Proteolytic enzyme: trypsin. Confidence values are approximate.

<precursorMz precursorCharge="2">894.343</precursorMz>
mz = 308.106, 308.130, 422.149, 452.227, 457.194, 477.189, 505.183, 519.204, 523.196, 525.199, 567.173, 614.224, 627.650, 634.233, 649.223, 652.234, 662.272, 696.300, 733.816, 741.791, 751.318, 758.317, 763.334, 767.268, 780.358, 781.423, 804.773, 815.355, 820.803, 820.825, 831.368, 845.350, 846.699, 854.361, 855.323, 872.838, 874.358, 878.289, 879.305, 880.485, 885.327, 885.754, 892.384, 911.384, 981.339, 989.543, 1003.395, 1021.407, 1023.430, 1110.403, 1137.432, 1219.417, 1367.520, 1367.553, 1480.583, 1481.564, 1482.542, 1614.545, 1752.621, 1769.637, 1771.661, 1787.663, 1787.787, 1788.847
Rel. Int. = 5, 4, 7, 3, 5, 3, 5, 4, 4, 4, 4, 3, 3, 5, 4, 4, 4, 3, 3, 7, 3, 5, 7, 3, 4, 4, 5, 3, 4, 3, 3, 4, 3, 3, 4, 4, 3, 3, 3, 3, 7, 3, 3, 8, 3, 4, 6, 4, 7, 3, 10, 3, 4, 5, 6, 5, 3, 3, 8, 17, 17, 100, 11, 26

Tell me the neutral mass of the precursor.
1786.671 Da, from (m/z − 1.00728) × 2.

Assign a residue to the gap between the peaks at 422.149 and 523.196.
The peaks are 101.047 apart, matching threonine (T) with residue mass 101.048.

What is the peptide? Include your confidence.
FC(cam)NTEDEETMY(ph)LR (prob. 99%)

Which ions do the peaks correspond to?
308.106 is b2, 422.149 is b3, 505.183 is b4-H2O, 523.196 is b4, 634.233 is b5-H2O, 652.234 is b5, 662.272 is y4, 767.268 is b6, 820.803 is y12++, 845.350 is precursor-H3PO4++, 874.358 is y6-H2O, 878.289 is b7-H2O, 885.327 is precursor-H2O++, 1003.395 is y7-H2O, 1021.407 is y7, 1480.583 is y11, 1787.663 is precursor

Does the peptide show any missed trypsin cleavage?
No missed sites.

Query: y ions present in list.
y4, y7, y11 and y12.

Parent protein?
STING ER exit protein (STEEP1, Q9H5V9), residues 68 to 80.